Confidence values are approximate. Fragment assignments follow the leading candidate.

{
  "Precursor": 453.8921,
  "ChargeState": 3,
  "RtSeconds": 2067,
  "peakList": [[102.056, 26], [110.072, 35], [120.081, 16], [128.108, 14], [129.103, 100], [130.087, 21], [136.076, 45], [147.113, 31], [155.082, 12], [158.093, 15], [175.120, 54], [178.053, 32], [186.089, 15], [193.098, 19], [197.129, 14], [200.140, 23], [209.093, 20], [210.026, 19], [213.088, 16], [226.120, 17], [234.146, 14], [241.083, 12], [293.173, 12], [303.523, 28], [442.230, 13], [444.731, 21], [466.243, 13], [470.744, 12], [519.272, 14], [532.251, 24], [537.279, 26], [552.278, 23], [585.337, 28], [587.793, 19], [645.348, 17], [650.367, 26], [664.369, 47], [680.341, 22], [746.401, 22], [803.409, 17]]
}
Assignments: y1 +R at 175.120 | y4 +WSA at 519.272 | y7 +GAV at 746.401 | y8^2 +H at 442.230 | y9^2 +G at 470.744 | y10^2 +Y at 552.278 | y11^2 +A at 587.793 | b2 +AN at 186.089 | a2 at 158.093 | imm. H at 110.072 | imm. Y at 136.076
Best hit: ANAYGHGAVWSAR
P(correct): 99%
Modifications: none | Elemental formula: C60H86N20O17 | Calculated mass: 1358.6480 Da | Bond coverage: 7 of 12 | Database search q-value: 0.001 | From protein: Alanine racemase (alr, A0ABT6TKM3) | Observed mass: 1358.654 Da

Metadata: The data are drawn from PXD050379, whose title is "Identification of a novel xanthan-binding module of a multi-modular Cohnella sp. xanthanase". Sample: Cohnella sp. For digestion, trypsin was used. Data were collected with HCD fragmentation on Q Exactive HF.